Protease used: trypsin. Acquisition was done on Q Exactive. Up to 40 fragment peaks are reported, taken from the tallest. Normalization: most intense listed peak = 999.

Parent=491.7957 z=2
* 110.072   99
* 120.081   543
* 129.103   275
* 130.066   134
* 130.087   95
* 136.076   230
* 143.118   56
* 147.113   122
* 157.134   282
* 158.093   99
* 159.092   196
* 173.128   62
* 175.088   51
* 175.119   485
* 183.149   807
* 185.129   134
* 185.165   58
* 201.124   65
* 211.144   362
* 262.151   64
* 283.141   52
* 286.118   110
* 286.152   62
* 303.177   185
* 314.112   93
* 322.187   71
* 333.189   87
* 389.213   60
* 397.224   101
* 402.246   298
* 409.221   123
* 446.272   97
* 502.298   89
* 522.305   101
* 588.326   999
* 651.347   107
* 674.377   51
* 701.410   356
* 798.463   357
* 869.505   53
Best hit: LAPLWVGAR
Certainty: confident, 99%
Elemental formula: C47H75N13O10 | Calculated monoisotopic mass: 981.5760 Da | Residues whose order the peaks leave open: G7-A8
Fragment matches: 588.33 y5; 183.15 internal-PL-CO; 175.12 y1; 211.14 internal-PL; 798.46 y7; 701.41 y6; 402.25 y4; 157.13 a2; 159.09 Imm-W; 303.18 y3; 185.13 b2; 397.22 internal-PLW; 158.09 y1-NH3; 286.15 y3-NH3; 869.51 y8